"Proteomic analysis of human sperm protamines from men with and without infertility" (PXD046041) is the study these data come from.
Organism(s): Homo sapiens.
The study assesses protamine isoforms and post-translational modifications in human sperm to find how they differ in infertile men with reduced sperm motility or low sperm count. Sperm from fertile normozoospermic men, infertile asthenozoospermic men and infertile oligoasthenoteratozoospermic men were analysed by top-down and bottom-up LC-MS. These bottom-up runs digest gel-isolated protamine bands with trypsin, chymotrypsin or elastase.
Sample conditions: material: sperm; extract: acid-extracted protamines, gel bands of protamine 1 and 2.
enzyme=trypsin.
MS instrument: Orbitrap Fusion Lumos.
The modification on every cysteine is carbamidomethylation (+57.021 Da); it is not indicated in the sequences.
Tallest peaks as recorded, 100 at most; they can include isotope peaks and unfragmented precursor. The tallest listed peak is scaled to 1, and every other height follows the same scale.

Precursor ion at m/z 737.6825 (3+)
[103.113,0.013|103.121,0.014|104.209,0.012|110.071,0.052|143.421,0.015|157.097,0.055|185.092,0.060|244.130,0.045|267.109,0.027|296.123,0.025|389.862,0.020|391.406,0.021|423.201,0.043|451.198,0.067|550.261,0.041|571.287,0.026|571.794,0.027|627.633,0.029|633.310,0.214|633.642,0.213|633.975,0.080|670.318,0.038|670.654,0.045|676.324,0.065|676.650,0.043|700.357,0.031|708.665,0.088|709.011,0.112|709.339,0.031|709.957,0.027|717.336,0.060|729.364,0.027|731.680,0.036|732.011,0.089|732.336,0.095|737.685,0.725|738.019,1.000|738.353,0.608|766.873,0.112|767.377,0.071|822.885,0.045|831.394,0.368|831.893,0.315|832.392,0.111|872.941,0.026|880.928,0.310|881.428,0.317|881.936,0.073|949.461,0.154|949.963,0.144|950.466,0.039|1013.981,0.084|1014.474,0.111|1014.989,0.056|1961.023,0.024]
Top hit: SPEHVEVYERTHGQSHYR - highly likely, 90%
Mods: none | Formula: C95H139N31O31 | Calculated monoisotopic mass: 2210.0253 Da | Matched intensity: 88% | Cleavages seen: 7 of 17 | Source protein: Protamine-2 (PRM2, P04554) | Protein positions: 37-54 | Species: Homo sapiens
Fragment matches: imm H 110.071 | a2 157.097 | b2 185.092 | int. EH 267.109 | b3-H2O 296.123 | a4 423.201 | b4 451.198 | b5 550.261 | y9²⁺ 571.287 | y9²⁺ isotope 571.794 | y15³⁺ 633.310 | y15³⁺ isotope 633.642 | y15³⁺ 2nd isotope 633.975 | y16³⁺ 676.324 | y11²⁺ 717.336 | precursor-H2O³⁺ 731.680 | precursor-NH3³⁺ 732.011 | precursor³⁺ 737.685 | precursor³⁺ isotope 738.019 | precursor³⁺ 2nd isotope 738.353 | y12²⁺ 766.873 | y12²⁺ isotope 767.377 | y13-NH3²⁺ 822.885 | y13²⁺ 831.394 | y13²⁺ isotope 831.893 | y13²⁺ 2nd isotope 832.392 | y14²⁺ 880.928 | y14²⁺ isotope 881.428 | y14²⁺ 2nd isotope 881.936 | y15²⁺ 949.461 | y15²⁺ isotope 949.963 | y15²⁺ 2nd isotope 950.466 | y16²⁺ 1013.981 | y16²⁺ isotope 1014.474